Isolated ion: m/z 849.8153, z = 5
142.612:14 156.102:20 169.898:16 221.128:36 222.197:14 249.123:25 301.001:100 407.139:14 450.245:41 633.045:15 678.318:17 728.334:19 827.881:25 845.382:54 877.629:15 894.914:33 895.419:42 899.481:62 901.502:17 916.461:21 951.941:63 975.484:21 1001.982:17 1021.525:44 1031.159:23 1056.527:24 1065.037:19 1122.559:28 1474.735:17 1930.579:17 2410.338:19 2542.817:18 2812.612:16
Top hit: TFGDAQVHISHFDYAVNVDSPLPEHGGK(+72.02)PASPEEVQIGK - doubtful
Observed mass: 4244.040 Da
Interpreted peaks: 951.941 -> b17(2+), 899.481 -> y8, 845.382 -> b15(2+), 1021.525 -> y19(2+), 895.419 -> b16(2+)+i, 450.245 -> y8(2+), 221.128 -> a2, 894.914 -> b16(2+), 1122.559 -> y21(2+), 249.123 -> b2, 1031.159 -> b28(3+), 916.461 -> y17(2+), 728.334 -> b13(2+), 1065.037 -> y20(2+), 678.318 -> PEHGGK(+72.02) internal

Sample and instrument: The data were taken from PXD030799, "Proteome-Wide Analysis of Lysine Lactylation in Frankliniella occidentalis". Species sampled: Frankliniella sp. BIOUG14947-G11. The sample: material: whole insect; extract: anti-lactyllysine immunoaffinity enrichment. Proteins were digested with trypsin. Mass spectrometer: Q Exactive HF. Fragmentation method: HCD.